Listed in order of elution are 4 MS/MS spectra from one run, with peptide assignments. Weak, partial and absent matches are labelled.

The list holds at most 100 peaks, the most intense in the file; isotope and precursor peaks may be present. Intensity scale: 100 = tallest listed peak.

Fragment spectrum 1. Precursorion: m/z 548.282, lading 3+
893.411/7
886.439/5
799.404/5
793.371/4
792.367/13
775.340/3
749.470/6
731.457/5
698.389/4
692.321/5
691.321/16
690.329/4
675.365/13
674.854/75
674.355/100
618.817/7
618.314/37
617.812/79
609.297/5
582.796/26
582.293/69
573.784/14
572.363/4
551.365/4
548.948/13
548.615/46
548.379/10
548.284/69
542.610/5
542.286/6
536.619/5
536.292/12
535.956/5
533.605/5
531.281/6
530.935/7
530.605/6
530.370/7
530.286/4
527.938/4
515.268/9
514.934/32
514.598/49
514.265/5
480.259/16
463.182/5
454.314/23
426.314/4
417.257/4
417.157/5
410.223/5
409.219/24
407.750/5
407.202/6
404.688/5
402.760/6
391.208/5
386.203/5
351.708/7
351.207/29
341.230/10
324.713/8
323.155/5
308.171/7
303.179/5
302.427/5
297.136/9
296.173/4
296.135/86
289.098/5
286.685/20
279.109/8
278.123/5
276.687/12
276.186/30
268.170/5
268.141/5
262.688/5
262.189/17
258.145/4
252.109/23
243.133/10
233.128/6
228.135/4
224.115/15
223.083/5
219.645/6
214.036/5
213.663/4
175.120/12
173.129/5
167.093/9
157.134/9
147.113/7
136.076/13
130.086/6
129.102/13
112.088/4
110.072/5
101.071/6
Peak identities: 175.120 [y1]; 303.179 [y2]; 572.363 [y4]; 286.685 [y4++]; 351.207 [y5++]; 582.293 [y9++]; 617.812 [y10++]; 674.355 [y11++]; 514.598 [y12+++]; 296.135 [b2]; 409.219 [b3]; 480.259 [b4]; 799.404 [y6-NH3]; 886.439 [y7-NH3]; 573.784 [y9-NH3++]; 609.297 [y10-NH3++]; 278.123 [b2-H2O]; 391.208 [b3-H2O]; 268.141 [a2]; 542.286 [precursor-H2O+++]; 542.610 [precursor-NH3+++]; 548.284 [precursor+++]; 243.133 [internal-EL]; 308.171 [internal-H[+57.0215]L]; 463.182 [internal-PYSD]; 514.265 [internal-DELR]; 101.071 [imm. Q]; 110.072 [imm. H]; 112.088 [imm. R-NH3]; 136.076 [imm. Y]; 297.136 [b2 iso1]; 351.708 [y5++ iso1]; 410.223 [b3 iso1]; 514.934 [y12+++ iso1]; 515.268 [y12+++ iso2]; 548.615 [precursor+++ iso1]; 548.948 [precursor+++ iso2]; 582.796 [y9++ iso1]; 618.314 [y10++ iso1]; 618.817 [y10++ iso2]; 674.854 [y11++ iso1]
Possible peptides:
1. TH[+57.0215]LAPYSDELRQR (fair, 70%)

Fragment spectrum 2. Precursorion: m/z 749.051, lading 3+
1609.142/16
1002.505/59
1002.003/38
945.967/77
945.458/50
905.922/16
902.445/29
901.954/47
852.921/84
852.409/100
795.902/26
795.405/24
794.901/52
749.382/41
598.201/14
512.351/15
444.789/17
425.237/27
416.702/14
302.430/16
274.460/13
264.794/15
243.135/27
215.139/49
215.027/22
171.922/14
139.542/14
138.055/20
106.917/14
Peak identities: 794.901 [y13++]; 852.409 [y14++]; 901.954 [y15++]; 945.458 [y16++]; 1002.003 [y17++]; 243.135 [b2]; 425.237 [b4-H2O]; 215.139 [a2]; 795.405 [y13++ iso1]; 795.902 [y13++ iso2]; 945.967 [y16++ iso1]; 1002.505 [y17++ iso1]
Possible peptides:
1. EILSVDC[+57.0215]STNNPSQAK[+57.0215]LRR (speculative, 30%)

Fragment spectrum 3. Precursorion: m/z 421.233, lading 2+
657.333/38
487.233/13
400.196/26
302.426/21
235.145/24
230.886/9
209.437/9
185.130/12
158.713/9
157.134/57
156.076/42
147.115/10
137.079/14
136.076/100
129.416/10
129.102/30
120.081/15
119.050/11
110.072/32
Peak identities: 156.076 [y1]; 400.196 [y3]; 487.233 [y4]; 657.333 [y6]; 185.130 [b2]; 157.134 [a2]; 110.072 [imm. H]; 120.081 [imm. F]
Possible peptides:
1. ALGISPFH (firm, 98%)

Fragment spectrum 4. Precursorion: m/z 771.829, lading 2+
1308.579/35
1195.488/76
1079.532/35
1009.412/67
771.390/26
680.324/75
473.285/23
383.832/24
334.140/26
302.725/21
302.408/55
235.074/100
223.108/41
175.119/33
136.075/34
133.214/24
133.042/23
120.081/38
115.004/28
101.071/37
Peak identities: 175.119 [y1]; 473.285 [y5]; 1009.412 [y9]; 1195.488 [y10]; 1308.579 [y11]; 235.074 [b2]; 133.042 [imm. C(cam)]
Possible peptides:
1. SM[+15.9949]IWDC[+57.0215]TC[+57.0215]IGAGR (good, 90%)

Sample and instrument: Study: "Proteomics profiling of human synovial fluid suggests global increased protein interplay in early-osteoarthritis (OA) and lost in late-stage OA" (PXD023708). In terms of species, the sample is from Homo sapiens. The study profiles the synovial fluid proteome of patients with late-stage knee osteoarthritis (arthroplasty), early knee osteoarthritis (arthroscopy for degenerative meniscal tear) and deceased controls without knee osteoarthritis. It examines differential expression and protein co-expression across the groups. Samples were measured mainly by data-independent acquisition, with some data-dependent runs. Conditions of this sample: material: synovial fluid; clinical group: knee osteoarthritis. For digestion, trypsin was used. Which instrument and fragmentation? Q Exactive HF-X and HCD.